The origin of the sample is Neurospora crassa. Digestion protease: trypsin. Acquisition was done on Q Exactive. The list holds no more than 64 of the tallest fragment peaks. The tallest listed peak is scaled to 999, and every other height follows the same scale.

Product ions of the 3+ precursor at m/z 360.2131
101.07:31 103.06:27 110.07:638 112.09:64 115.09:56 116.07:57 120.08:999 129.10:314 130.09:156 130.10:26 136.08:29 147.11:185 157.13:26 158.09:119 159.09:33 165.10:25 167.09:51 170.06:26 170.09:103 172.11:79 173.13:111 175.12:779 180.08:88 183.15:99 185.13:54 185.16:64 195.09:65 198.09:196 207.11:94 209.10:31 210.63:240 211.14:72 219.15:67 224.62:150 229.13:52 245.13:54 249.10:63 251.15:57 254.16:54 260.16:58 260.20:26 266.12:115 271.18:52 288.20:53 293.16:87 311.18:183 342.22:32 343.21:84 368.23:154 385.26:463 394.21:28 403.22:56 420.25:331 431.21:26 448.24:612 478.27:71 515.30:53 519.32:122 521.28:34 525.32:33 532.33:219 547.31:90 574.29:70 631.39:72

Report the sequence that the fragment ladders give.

The neutral mass is 1077.617 Da for the 3+ precursor at m/z 360.2131.

Reading the y ions from the C-terminus, with water plus a proton (19.018) as the start:
y1 175.12: +156.10 = R
y2 288.20: +113.08 = L/I
y3 385.26: +97.06 = P
y4 532.33: +147.07 = F
y5 631.39: +99.06 = V
MH+ - last y ion: 447.23 = an unresolved gap

b series, read from the N-terminus, beginning at a proton (1.007):
b2 254.16: +253.15 = a gap that fits P + R (order open)
b3 311.18: +57.02 = G
b4 448.24: +137.06 = H
b5 547.31: +99.07 = V

That gives <253.15>GHVFPLR; these steps do not settle the rest. L is written for L/I.

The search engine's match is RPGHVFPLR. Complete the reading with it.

The gap of 253.15 is RP, calculated 253.154.
Peptide mass: 1077.620 Da (calculated).

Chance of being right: 0.99
Peaks accounted for:
ion	m/z
y1	175.12
y2	288.20
y3	385.26
y4	532.33
y5	631.39
b2	254.16
b3	311.18
b4	448.24
b4++	224.62
b5	547.31
y1-NH3	158.09
y2-NH3	271.18
y3-NH3	368.23
y4-NH3	515.30
b4-NH3	431.21
a4	420.25
a5	519.32
internal GH-CO	167.09
internal PL-CO	183.15
internal GH	195.09
internal PL	211.14
internal FP	245.13
imm H	110.07
imm R-NH3	112.09
imm F	120.08